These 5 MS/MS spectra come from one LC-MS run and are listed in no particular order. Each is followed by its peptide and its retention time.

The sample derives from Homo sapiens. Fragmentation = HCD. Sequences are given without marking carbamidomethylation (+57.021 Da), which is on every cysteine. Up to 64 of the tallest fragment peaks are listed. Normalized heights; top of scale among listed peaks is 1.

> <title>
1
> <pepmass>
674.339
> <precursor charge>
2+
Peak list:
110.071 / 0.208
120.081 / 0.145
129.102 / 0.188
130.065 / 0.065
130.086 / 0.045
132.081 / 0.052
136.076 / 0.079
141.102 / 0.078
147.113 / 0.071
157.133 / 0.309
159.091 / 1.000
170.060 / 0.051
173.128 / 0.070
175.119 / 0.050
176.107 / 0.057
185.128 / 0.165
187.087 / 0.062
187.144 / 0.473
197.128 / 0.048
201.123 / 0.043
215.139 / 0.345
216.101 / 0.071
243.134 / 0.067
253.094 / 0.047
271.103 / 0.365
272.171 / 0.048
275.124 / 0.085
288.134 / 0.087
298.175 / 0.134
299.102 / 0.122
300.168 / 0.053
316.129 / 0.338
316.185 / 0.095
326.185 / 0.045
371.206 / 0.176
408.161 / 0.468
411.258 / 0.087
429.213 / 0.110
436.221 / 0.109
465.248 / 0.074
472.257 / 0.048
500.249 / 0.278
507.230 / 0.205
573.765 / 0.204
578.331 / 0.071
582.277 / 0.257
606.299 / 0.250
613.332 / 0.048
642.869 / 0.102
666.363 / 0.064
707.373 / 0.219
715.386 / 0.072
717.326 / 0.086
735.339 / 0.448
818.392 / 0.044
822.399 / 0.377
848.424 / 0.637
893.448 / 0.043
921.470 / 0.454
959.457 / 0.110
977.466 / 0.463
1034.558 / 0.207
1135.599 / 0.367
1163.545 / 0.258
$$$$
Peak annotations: 271.103 = y2 | 408.161 = y3 | 507.230 = y4 | 606.299 = y5 | 735.339 = y6 | 848.424 = y7 | 977.466 = y8 | 1163.545 = y9 | 582.277 = y9^2+ | 185.128 = b2 | 371.206 = b3 | 500.249 = b4 | 613.332 = b5 | 253.094 = y2-H2O | 717.326 = y6-H2O | 959.457 = y8-H2O | 157.133 = a2 | 472.257 = a4 | 215.139 = internal EI-CO | 243.134 = internal EI | 275.124 = internal HH | 288.134 = internal WE-CO | 300.168 = internal LW | 316.129 = internal WE | 429.213 = internal LWE | 465.248 = internal EVVH | 110.071 = H immonium | 159.091 = W immonium
Match: ALWEIEVVHHD 99%
Recorded at 46.8 min

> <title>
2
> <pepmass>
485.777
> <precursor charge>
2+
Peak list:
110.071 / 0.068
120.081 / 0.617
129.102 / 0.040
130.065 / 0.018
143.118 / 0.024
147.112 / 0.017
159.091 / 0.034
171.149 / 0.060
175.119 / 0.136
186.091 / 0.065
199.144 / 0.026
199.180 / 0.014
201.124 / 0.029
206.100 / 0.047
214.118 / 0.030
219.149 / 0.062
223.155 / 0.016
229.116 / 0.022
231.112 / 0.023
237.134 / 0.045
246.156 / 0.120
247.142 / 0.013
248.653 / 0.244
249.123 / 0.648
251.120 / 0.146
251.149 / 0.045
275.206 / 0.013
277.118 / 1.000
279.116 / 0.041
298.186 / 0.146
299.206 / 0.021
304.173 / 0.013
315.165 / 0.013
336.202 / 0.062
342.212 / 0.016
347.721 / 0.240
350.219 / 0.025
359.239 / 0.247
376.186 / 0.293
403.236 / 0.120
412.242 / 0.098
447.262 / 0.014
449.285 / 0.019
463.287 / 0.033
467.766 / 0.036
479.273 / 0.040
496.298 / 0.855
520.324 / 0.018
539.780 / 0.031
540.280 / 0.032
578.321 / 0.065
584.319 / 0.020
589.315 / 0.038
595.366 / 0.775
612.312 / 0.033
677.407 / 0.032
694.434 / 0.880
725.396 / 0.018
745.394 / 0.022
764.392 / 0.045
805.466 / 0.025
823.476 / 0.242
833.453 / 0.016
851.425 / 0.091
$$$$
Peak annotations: 175.119 = y1 | 246.156 = y2 | 359.239 = y3 | 496.298 = y4 | 248.653 = y4^2+ | 595.366 = y5 | 298.186 = y5^2+ | 694.434 = y6 | 347.721 = y6^2+ | 823.476 = y7 | 412.242 = y7^2+ | 277.118 = b2 | 376.186 = b3 | 612.312 = b5 | 725.396 = b6 | 342.212 = y3-NH3 | 479.273 = y4-NH3 | 677.407 = y6-NH3 | 805.466 = y7-H2O | 403.236 = y7-H2O^2+ | 249.123 = a2 | 584.319 = a5 | 171.149 = internal VV-CO | 199.144 = internal VV | 201.124 = internal EV-CO | 223.155 = internal HL-CO | 229.116 = internal EV | 237.134 = internal VH | 251.149 = internal HL | 336.202 = internal VVH | 350.219 = internal VHL | 449.285 = internal VVHL | 110.071 = H immonium | 120.081 = F immonium
Match: FEVVHLAR 99%
Recorded at 45.7 min

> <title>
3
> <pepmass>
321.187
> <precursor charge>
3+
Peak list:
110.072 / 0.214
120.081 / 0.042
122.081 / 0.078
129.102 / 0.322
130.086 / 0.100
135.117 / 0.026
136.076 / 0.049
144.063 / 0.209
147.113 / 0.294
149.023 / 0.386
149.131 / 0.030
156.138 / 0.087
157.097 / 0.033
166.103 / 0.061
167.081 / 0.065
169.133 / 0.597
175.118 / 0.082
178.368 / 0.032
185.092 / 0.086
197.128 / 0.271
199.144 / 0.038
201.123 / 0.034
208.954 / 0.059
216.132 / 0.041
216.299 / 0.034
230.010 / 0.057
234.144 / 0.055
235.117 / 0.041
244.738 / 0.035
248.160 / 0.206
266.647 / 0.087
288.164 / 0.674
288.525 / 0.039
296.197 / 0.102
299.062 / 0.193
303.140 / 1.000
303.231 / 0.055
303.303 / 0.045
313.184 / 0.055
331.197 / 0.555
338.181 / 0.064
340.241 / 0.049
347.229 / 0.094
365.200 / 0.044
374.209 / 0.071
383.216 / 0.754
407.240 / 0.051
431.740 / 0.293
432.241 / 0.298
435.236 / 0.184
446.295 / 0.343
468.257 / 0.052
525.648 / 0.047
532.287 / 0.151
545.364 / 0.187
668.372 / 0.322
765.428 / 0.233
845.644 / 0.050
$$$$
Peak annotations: 147.113 = y1 | 234.144 = y2 | 331.197 = y3 | 166.103 = y3^2+ | 468.257 = y4 | 668.372 = y6 | 765.428 = y7 | 383.216 = y7^2+ | 431.740 = y8^2+ | 288.164 = y8^3+ | 197.128 = b2 | 129.102 = y1-H2O | 130.086 = y1-NH3 | 216.132 = y2-H2O | 313.184 = y3-H2O | 157.097 = y3-H2O^2+ | 374.209 = y7-H2O^2+ | 169.133 = a2 | 167.081 = internal PS-H2O | 185.092 = internal PS | 201.123 = internal SI | 235.117 = internal HP | 338.181 = internal SIH | 435.236 = internal PSIH | 532.287 = internal PPSIH | 110.072 = H immonium | 432.241 = y8^2+ isotope
Match: VPPSIHPSK 99%
Recorded at 27.1 min

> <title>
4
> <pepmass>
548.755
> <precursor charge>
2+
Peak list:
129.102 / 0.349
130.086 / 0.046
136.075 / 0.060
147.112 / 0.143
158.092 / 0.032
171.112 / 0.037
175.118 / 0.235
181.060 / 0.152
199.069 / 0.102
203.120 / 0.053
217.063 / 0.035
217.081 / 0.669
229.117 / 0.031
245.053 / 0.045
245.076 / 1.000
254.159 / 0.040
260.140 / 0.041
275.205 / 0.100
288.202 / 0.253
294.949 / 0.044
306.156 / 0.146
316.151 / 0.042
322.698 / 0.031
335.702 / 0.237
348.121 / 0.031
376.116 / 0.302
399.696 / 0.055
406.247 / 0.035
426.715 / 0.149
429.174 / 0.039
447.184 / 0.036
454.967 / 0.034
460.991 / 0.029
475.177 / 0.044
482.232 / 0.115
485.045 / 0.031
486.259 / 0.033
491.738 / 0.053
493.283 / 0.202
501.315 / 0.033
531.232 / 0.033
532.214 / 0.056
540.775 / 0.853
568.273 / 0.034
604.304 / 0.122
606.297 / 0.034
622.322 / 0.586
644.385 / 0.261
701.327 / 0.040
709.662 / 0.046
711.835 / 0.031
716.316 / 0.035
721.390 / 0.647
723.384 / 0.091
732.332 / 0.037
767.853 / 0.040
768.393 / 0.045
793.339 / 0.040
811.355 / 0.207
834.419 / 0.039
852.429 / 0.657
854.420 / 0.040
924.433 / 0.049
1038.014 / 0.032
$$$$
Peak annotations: 147.112 = y1 | 275.205 = y2 | 406.247 = y3 | 493.283 = y4 | 622.322 = y5 | 721.390 = y6 | 852.429 = y7 | 426.715 = y7^2+ | 245.076 = b2 | 376.116 = b3 | 129.102 = y1-H2O | 130.086 = y1-NH3 | 834.419 = y7-H2O | 482.232 = y8-H2O^2+ | 217.081 = a2 | 348.121 = a3 | 229.117 = internal VE | 260.140 = internal MK | 316.151 = internal VES
Match: DEMVESMKK 99%
Recorded at 32.3 min

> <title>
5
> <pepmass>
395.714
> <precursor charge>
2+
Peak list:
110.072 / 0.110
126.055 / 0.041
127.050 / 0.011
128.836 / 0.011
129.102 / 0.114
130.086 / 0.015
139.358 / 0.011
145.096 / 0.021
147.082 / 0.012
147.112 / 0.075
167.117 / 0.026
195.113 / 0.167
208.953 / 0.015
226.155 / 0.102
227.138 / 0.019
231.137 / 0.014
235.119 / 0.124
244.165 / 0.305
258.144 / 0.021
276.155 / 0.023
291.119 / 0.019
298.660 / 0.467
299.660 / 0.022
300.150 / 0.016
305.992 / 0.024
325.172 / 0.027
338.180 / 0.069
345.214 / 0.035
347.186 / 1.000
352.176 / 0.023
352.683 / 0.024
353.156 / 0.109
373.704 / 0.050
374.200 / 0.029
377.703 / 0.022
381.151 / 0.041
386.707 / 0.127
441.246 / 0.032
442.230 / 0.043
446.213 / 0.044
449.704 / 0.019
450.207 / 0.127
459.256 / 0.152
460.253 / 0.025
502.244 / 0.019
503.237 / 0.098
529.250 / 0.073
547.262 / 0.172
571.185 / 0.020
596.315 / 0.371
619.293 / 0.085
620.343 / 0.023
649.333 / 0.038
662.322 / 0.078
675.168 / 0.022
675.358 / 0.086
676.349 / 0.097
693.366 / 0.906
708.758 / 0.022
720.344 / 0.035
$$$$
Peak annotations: 147.112 = y1 | 244.165 = y2 | 345.214 = y3 | 459.256 = y4 | 596.315 = y5 | 298.660 = y5^2+ | 693.366 = y6 | 347.186 = y6^2+ | 195.113 = b2 | 446.213 = b4 | 547.262 = b5 | 129.102 = y1-H2O | 130.086 = y1-NH3 | 226.155 = y2-H2O | 227.138 = y2-NH3 | 441.246 = y4-H2O | 442.230 = y4-NH3 | 675.358 = y6-H2O | 338.180 = y6-H2O^2+ | 529.250 = b5-H2O | 167.117 = a2 | 386.707 = precursor-H2O^2+ | 235.119 = internal PH | 353.156 = internal HNT | 450.207 = internal PHNT | 110.072 = H immonium
Match: PPHNTPK 99%
Recorded at 23.6 min